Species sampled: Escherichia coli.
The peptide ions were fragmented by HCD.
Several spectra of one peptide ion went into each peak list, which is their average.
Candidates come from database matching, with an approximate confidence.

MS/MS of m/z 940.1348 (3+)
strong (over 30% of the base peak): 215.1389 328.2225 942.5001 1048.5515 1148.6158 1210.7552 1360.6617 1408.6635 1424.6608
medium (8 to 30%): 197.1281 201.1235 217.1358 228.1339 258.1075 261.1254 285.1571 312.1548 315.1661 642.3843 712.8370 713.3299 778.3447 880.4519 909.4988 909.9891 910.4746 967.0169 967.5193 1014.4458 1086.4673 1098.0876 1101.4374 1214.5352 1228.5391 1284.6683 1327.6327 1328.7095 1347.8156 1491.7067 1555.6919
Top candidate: ERMLMYKTIIMPVDVFEMELSDK
Match probability: 60%
Assigned peaks: {"b9-H2O": 1148.62, "b22-H2O²⁺": 1327.63, "y12": 1408.66}